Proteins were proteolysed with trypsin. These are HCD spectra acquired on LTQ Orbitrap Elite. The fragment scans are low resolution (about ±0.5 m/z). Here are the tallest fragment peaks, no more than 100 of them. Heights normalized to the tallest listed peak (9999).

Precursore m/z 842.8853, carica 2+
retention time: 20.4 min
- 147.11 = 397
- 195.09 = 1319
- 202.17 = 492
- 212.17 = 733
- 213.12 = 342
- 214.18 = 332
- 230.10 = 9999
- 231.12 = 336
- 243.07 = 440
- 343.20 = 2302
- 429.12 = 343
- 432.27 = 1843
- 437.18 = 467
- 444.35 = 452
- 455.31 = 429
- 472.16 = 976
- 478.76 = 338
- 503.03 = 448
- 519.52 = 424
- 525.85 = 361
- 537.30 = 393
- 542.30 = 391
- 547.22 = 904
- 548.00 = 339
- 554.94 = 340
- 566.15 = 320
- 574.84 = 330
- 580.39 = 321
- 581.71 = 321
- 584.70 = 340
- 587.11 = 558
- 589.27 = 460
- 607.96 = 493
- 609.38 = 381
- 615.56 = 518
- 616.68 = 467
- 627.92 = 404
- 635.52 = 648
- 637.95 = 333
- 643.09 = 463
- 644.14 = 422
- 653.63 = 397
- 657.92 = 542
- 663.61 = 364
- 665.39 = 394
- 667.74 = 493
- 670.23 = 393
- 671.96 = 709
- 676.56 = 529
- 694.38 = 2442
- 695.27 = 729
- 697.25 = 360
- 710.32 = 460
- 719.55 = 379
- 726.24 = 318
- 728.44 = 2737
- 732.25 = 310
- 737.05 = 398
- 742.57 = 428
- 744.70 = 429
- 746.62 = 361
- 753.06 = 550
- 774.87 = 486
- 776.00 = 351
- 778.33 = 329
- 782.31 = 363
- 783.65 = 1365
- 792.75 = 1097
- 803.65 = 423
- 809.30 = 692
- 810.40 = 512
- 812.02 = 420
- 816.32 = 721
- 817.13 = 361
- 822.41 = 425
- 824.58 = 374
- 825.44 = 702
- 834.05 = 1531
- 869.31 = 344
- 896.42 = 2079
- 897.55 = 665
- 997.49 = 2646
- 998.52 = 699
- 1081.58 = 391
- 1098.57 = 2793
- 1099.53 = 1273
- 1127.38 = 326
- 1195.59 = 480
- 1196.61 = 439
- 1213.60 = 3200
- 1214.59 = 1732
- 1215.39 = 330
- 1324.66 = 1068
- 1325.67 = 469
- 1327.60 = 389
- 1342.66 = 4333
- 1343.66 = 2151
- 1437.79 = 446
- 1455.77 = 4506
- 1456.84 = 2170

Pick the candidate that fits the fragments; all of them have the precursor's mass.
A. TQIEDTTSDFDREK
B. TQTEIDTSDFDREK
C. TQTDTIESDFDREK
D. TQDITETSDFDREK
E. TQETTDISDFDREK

Answer: A
b and y ions matched to peaks: 18 for A, 11 for B, 10 for C, 11 for D and 12 for E.

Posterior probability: 99%
Peak identities:
230.10: b2
1455.77: y12
1342.66: y11
1213.60: y10
1098.57: y9
728.44: y12(2+)
997.49: y8
694.38: y5
343.20: b3
1456.84: y12+i
1343.66: y11+i
896.42: y7
432.27: y3
1214.59: y10+i
834.05: p-H2O(2+)
783.65: y13-H2O(2+)
1099.53: y9+i
792.75: y13(2+)
1324.66: y11-H2O
472.16: b4
547.22: y4
212.17: b2-H2O
695.27: y5+i
998.52: y8+i
809.30: y6
897.55: y7+i
202.17: a2
1195.59: y10-H2O
1325.67: y11-H2O+i
444.35: a4
455.31: b4-NH3
147.11: y1
670.23: b6-H2O
1081.58: y9-NH3